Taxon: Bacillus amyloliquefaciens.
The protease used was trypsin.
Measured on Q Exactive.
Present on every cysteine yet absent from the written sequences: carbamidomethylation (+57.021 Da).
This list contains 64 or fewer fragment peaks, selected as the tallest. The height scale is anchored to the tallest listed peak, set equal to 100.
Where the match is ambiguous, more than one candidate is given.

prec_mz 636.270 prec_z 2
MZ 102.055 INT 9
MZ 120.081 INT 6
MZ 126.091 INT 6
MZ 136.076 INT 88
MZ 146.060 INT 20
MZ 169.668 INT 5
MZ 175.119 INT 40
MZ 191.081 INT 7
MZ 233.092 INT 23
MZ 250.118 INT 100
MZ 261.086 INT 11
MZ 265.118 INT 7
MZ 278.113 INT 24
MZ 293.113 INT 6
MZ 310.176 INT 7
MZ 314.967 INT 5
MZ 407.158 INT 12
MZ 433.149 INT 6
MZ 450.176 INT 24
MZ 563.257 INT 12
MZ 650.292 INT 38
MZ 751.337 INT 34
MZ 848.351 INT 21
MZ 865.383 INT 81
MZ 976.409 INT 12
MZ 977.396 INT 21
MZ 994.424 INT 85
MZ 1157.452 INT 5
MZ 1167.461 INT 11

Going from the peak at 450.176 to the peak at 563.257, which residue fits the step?
The residue mass of leucine or isoleucine (L/I) is 113.084, which matches the gap of 113.081.

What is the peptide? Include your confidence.
NYENTSLCDR, very strong, 99%

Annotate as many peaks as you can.
m/z 102.055: imm. E
m/z 136.076: imm. Y
m/z 175.119: y1
m/z 250.118: a2
m/z 261.086: b2-NH3
m/z 265.118: YE-CO internal
m/z 278.113: b2
m/z 293.113: YE internal
m/z 407.158: b3
m/z 433.149: y3-NH3
m/z 450.176: y3
m/z 563.257: y4
m/z 650.292: y5
m/z 751.337: y6
m/z 848.351: y7-NH3
m/z 865.383: y7
m/z 976.409: y8-H2O
m/z 977.396: y8-NH3
m/z 994.424: y8

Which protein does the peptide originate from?
Sulfur carrier protein ThiS (thiS, A0AAP3YFJ8), residues 46 to 55; number of other genes with the same peptide: 1.